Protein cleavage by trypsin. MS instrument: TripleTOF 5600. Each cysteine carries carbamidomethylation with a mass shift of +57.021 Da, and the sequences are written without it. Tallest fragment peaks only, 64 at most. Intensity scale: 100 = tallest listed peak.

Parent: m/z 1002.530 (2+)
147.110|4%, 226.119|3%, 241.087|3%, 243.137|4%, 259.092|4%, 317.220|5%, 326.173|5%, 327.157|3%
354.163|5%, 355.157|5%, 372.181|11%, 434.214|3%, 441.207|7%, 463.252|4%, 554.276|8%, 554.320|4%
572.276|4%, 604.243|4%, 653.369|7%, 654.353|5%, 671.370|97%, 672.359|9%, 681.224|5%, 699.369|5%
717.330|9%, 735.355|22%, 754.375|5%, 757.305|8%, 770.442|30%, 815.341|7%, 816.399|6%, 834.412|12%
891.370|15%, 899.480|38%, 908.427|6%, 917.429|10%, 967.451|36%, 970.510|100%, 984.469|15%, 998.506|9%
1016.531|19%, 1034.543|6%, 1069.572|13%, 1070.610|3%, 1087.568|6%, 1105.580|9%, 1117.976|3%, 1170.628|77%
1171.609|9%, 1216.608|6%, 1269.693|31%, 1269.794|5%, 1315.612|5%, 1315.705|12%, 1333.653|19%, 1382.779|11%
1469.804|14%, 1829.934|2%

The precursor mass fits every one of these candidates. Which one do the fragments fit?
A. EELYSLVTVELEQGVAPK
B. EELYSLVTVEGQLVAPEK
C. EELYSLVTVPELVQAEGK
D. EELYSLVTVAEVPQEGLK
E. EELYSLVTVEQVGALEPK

Best fit: D
b and y ions with a match: 11 for A, 11 for B, 11 for C, 16 for D and 11 for E.

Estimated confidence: 0.99
Ions assigned:
y9 970.510
y6 671.370
y11 1170.628
y8 899.480
y12 1269.693
y7 770.442
b6 735.355
b9-H2O 1016.531
y14 1469.804
y10 1069.572
b7 834.412
b3 372.181
y13 1382.779
b10 1105.580
y6-H2O 653.369
b9 1034.543
b10-H2O 1087.568
b11-H2O 1216.608
b7-H2O 816.399
y3 317.220
int. PQE 355.157
y6-NH3 654.353
b3-H2O 354.163
b2 259.092
int. YSLV 463.252
int. PQ 226.119
b2-H2O 241.087